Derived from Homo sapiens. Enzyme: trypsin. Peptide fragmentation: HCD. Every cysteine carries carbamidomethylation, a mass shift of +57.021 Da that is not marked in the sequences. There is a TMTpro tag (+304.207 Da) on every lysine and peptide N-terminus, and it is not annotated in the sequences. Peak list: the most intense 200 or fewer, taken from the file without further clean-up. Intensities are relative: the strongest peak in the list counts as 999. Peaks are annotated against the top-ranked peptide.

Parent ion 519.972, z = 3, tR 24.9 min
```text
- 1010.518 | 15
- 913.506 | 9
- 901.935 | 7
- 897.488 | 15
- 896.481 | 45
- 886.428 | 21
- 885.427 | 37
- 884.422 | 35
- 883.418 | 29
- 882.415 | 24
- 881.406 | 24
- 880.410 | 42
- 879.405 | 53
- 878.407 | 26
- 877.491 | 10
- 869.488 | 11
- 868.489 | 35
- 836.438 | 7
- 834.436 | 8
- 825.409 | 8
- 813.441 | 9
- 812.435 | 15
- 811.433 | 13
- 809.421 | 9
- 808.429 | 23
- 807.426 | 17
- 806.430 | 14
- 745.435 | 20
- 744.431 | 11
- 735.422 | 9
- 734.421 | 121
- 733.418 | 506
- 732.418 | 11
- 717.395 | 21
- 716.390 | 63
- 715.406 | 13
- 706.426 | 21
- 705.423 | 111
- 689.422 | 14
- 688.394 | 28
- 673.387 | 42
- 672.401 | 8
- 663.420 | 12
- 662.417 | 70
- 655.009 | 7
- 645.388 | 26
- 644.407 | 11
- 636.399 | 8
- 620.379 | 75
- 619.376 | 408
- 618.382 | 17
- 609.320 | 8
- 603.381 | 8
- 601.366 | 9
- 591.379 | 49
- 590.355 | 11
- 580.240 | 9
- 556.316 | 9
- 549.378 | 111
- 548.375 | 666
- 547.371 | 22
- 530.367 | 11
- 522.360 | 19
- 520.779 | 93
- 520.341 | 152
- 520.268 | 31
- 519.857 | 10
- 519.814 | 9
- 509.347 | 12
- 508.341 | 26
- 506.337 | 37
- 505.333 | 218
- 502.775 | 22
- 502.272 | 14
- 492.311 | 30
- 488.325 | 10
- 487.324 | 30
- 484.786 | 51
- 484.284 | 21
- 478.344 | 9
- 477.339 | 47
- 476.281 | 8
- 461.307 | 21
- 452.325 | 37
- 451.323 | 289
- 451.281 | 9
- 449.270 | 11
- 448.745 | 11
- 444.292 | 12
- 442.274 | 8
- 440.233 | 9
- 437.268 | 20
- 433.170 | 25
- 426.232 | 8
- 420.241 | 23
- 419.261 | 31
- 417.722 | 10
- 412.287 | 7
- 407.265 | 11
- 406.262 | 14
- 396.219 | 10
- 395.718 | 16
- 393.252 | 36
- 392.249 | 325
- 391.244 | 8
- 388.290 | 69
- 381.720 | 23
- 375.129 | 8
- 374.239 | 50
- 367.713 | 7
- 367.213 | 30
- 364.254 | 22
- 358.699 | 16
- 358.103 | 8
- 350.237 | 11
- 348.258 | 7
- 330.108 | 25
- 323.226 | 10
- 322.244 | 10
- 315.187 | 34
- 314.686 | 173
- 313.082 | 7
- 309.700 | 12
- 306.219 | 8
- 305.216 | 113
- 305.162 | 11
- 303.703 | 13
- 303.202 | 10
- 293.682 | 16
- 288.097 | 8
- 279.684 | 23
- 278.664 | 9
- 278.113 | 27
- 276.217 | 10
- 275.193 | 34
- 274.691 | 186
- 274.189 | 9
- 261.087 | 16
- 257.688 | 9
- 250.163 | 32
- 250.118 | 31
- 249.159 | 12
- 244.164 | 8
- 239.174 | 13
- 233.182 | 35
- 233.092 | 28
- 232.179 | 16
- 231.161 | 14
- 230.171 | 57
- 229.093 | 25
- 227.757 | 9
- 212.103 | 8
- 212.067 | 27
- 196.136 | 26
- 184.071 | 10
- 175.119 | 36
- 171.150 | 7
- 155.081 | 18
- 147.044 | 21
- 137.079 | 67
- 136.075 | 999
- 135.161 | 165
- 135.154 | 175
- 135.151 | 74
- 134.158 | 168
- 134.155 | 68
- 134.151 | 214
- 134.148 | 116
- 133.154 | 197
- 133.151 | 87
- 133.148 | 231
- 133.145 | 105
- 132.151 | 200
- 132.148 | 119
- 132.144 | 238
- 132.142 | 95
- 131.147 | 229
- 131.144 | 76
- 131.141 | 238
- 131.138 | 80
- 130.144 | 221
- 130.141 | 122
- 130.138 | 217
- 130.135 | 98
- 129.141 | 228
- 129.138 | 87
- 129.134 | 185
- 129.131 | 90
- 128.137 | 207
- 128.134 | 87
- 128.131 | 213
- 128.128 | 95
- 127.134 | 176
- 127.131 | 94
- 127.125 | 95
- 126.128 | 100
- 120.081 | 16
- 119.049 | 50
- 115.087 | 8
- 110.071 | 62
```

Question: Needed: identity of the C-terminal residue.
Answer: Lysine [K].

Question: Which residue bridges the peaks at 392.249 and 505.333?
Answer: The match is leucine or isoleucine (L/I): gap 113.084, residue mass 113.084.

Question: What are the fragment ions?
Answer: 451.323 = y1 +K | 548.375 = y2 +P | 274.691 = y2++ | 662.417 = y3 +N | 392.249 = b1 +S | 505.333 = b2 +I | 619.376 = b3 +N | 733.418 = b4 +N | 896.481 = b5 +Y | 1010.518 = b6 +N | 530.367 = y2-H2O | 644.407 = y3-H2O | 645.388 = y3-NH3 | 487.324 = b2-H2O | 601.366 = b3-H2O | 715.406 = b4-H2O | 716.390 = b4-NH3 | 364.254 = a1 | 477.339 = a2 | 591.379 = a3 | 705.423 = a4 | 868.489 = a5 | 212.103 = NP internal | 229.093 = NN internal | 250.118 = NY-CO internal | 278.113 = NY internal | 136.075 = imm(Y) | 305.216 = tag ion | 126.128 = tag reporter | 127.125 = tag reporter | 127.131 = tag reporter | 127.134 = tag reporter | 128.128 = tag reporter | 128.131 = tag reporter | 128.134 = tag reporter | 128.137 = tag reporter | 129.131 = tag reporter | 129.134 = tag reporter | 129.138 = tag reporter | 129.141 = tag reporter | 130.135 = tag reporter | 130.138 = tag reporter | 130.141 = tag reporter | 130.144 = tag reporter | 131.138 = tag reporter | 131.141 = tag reporter | 131.144 = tag reporter | 131.147 = tag reporter | 132.142 = tag reporter | 132.144 = tag reporter | 132.148 = tag reporter | 132.151 = tag reporter | 133.145 = tag reporter | 133.148 = tag reporter | 133.151 = tag reporter | 133.154 = tag reporter | 134.148 = tag reporter | 134.151 = tag reporter | 134.155 = tag reporter | 134.158 = tag reporter | 135.151 = tag reporter | 135.154 = tag reporter | 135.161 = tag reporter | 137.079 = imm(Y) M+1 | 275.193 = y2++ M+1 | 306.219 = tag ion M+1 | 393.252 = b1 M+1 | 452.325 = y1 M+1 | 478.344 = a2 M+1 | 488.325 = b2-H2O M+1 | 506.337 = b2 M+1 | 549.378 = y2 M+1 | 620.379 = b3 M+1 | 663.420 = y3 M+1 | 706.426 = a4 M+1 | 717.395 = b4-NH3 M+1 | 734.421 = b4 M+1 | 735.422 = b4 M+2 | 869.488 = a5 M+1 | 897.488 = b5 M+1

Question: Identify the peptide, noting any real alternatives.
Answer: {"SINNYNPK": "fairly high, 90%"}